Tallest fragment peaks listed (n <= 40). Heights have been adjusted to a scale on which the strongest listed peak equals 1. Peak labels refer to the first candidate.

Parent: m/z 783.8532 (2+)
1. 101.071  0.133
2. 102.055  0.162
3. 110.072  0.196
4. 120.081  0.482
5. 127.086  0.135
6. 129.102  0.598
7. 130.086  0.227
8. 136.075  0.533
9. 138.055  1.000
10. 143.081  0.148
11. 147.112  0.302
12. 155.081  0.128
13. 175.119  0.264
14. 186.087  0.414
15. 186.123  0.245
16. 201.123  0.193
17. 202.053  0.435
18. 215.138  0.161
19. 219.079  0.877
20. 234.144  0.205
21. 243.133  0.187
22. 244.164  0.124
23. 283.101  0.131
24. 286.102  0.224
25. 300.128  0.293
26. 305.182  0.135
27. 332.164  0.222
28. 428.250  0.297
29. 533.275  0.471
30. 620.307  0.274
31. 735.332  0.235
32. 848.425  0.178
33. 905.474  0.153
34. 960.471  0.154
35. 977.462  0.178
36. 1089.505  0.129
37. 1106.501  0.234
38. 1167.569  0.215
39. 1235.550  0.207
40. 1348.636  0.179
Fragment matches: 102.055 (imm(E)), 129.102 (y1-H2O+), 130.086 (y1-NH3+), 147.112 (y1+), 155.081 (b2-CH4SO+), 219.079 (b2+), 234.144 (y2+), 305.182 (y3+), 332.164 (b3+), 533.275 (y5+), 620.307 (y6+), 735.332 (y7+), 848.425 (y8+), 977.462 (y9+), 1106.501 (y10+), 1235.550 (y11+), 1348.636 (y12+)
First choice: AM[Oxidation]LEEEIDSPMASK [almost certain, 99%]
Precursor error: -2.2 ppm
Share of listed intensity explained: 44%
Bonds covered: 11 of 13
Precursor neutral mass: 1565.692 Da
Order taken from the database: A1-M2, P10-M11

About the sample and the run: The sample derives from Drosophila melanogaster. Peptides were generated by digestion with trypsin. Fragmentation: HCD; instrument: Q Exactive.